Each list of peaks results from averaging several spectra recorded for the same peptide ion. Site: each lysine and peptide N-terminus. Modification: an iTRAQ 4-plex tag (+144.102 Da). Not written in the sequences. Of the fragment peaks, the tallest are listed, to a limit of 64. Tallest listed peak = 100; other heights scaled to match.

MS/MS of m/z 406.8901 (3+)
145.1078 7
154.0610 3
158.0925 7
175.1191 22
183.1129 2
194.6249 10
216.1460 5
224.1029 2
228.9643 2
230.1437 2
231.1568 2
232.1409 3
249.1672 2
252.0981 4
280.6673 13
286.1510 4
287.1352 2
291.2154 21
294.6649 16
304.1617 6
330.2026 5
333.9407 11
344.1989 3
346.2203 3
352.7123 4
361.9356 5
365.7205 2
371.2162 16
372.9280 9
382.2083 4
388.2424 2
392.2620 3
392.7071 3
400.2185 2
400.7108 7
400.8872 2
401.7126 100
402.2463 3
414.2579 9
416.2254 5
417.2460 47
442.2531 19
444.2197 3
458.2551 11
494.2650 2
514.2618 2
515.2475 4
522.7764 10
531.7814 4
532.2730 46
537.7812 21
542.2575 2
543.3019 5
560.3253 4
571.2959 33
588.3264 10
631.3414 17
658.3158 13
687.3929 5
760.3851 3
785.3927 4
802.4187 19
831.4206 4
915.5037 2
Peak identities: 175.1191 y1 +R, 304.1617 y2 +E, 417.2460 y3 +L, 532.2730 y4 +D, 631.3414 y5 +V, 760.3851 y6 +E, 831.4206 y7 +A, 494.2650 y8^2 +R, 232.1409 b1 +S, 388.2424 b2 +R, 194.6249 b2^2, 230.1437 b3^2 +A, 588.3264 b4 +E, 294.6649 b4^2, 687.3929 b5 +V, 344.1989 b5^2, 802.4187 b6 +D, 401.7126 b6^2, 915.5037 b7 +L, 458.2551 b7^2, 522.7764 b8^2 +E, 158.0925 y1-NH3, 286.1510 y2-H2O, 287.1352 y2-NH3, 400.2185 y3-NH3, 514.2618 y4-H2O, 515.2475 y4-NH3, 371.2162 b2-NH3, 442.2531 b3-NH3, 571.2959 b4-NH3, 785.3927 b6-NH3, 392.7071 b6-H2O^2, 560.3253 a4, 400.8872 prec-H2O^3, 145.1078 cleaved tag
Candidate peptides:
1. SRAEVDLER: 99%
Mods: only the fixed ones
Matched intensity: 72%
Order not shown by the fragments: none

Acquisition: Organism of origin: Plasmodium falciparum. The fragments were produced by HCD.